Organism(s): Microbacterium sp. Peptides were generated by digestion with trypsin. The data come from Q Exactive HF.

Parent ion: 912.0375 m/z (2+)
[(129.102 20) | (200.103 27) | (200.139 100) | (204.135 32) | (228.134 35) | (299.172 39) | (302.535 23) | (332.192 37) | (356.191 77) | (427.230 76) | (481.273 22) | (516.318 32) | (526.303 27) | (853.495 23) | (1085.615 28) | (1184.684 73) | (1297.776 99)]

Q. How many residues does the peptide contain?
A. The peptide has 17 residues.

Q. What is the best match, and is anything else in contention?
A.
#1 NLQAVLVDLLDLAIQGK | 99%

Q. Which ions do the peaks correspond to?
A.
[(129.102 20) [y1-18] | (200.103 27) [internal-QA] | (200.139 100) [a2] | (204.135 32) [y2] | (228.134 35) [b2] | (299.172 39) [internal-QAV] | (302.535 23) [?] | (332.192 37) [y3] | (356.191 77) [b3] | (427.230 76) [b4] | (481.273 22) [?] | (516.318 32) [y5] | (526.303 27) [b5] | (853.495 23) [?] | (1085.615 28) [y10] | (1184.684 73) [y11] | (1297.776 99) [y12]]

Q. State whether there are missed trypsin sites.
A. No, none.

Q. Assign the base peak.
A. m/z 200.139 is identified as a2, representing the first 2 residues (NL), charge 1+, minus CO.

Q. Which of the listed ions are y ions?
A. y2, y3, y5, y10, y11 and y12.